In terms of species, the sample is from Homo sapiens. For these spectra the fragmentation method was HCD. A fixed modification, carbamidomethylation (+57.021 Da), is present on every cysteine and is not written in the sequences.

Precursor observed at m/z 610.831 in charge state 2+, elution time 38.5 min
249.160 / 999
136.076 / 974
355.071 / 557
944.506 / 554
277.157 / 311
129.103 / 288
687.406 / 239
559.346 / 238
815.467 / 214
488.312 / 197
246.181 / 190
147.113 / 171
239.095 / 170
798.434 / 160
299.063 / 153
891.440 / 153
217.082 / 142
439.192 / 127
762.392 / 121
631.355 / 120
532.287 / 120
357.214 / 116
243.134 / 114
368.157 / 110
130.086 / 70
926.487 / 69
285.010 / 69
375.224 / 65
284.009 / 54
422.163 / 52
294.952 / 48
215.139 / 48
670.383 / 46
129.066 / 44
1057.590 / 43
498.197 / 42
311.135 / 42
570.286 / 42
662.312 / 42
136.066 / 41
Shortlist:
1. YLEQQALEVK (prob. 99%)
Formula: C55H89N13O18
Calculated monoisotopic mass: 1219.6449 Da
Intensity explained: 70%
Bonds covered: 9 of 9
Taxon: Homo sapiens
What each peak is:
mz,ion
147.113,y(1)
246.181,y(2)
375.224,y(3)
488.312,y(4)
559.346,y(5)
687.406,y(6)
815.467,y(7)
944.506,y(8)
1057.590,y(9)
277.157,b(2)
662.312,b(5)
129.103,y(1)-18
130.086,y(1)-17
357.214,y(3)-18
670.383,y(6)-17
798.434,y(7)-17
926.487,y(8)-18
249.160,a(2)
215.139,internal LE-28
243.134,internal LE
136.076,Imm-Y